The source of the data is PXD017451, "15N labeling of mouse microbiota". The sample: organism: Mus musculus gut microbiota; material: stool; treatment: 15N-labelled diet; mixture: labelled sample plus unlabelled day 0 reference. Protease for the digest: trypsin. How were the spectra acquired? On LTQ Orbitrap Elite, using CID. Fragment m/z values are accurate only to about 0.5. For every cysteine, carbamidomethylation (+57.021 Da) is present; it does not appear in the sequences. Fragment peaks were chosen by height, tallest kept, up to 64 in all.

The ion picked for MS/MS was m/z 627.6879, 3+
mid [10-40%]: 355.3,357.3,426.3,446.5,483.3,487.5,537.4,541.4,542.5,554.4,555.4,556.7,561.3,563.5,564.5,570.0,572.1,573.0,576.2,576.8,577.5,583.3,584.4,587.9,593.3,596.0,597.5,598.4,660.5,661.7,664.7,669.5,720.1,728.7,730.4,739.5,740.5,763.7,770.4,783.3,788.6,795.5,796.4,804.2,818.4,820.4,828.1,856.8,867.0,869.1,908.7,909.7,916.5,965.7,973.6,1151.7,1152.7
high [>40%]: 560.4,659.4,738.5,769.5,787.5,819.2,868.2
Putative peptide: IGIAAQALGLGEGAVNEAVK - 0.99
Elemental formula: C82H141N23O27
Precursor mass error: +2.7 ppm
Share of listed intensity explained: 61%
Bond coverage: 14 of 19
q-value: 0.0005
Precursor neutral mass: 1880.042 Da
Interpreted peaks: 868.2 b19(2+) | 787.5 y8 | 659.4 y6 | 738.5 b8 | 560.4 y5 | 783.3 b17(2+) | 818.4 b18(2+) | 661.7 b15(2+) | 795.5 b9 | 554.4 b6 | 788.6 y8 iso1 | 739.5 b8 iso1 | 908.7 b10 | 660.5 y6 iso1 | 730.4 y7 | 664.7 y14(2+) | 561.3 y5 iso1 | 796.4 b9 iso1 | 973.6 y10 | 487.5 y10(2+) | 916.5 y9 | 355.3 b4 | 909.7 b10 iso1 | 555.4 b6 iso1 | 1151.7 b13 | 426.3 b5 | 483.3 b11(2+) | 965.7 b11 | 728.7 y15(2+) | 1152.7 b13 iso1